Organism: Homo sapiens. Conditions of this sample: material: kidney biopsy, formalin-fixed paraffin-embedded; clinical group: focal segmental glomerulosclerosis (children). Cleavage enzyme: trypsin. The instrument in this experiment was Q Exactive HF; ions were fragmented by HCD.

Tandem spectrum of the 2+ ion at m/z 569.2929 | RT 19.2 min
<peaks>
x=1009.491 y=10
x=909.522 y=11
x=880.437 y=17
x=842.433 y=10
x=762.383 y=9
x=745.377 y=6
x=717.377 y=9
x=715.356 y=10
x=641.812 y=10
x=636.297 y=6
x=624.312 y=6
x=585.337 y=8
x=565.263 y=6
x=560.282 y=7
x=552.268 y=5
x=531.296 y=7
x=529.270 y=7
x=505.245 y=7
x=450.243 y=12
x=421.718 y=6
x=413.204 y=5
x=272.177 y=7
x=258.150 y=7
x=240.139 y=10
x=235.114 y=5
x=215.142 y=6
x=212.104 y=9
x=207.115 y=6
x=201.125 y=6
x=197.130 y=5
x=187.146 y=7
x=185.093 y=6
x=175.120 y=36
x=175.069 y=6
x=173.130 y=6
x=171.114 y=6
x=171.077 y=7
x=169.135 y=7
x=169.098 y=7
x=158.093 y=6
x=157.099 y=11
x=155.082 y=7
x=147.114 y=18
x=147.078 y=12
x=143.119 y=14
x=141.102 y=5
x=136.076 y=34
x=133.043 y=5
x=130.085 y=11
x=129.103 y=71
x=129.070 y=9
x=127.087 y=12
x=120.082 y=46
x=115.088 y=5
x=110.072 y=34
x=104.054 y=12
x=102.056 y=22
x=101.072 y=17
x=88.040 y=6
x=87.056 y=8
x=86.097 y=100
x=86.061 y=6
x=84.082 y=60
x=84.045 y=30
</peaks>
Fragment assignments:
imm. E-H2O	84.045
imm. K-NH3	84.082
imm. L/I	86.097
imm. N	87.056
imm. E	102.056
imm. Y	136.076
y1-NH3	158.093
y1	175.120
b2-H2O	240.139
b2	258.150
y7 2+	505.245
y4	531.296
prec-H2O 2+	560.282
y5	717.377
y6	880.437
y7	1009.491
Call: KEYWENLR (confident)
Modified residues: none; Molecular formula: C52H76N14O15; Theoretical neutral mass: 1136.5615 Da; Mass error: +8.6 ppm; Backbone bonds with an ion: 5 of 7; Source protein: Betaine--homocysteine S-methyltransferase 1 (BHMT, Q93088); Neutral mass: 1136.571 Da; Stretches of unproven order: E5-L7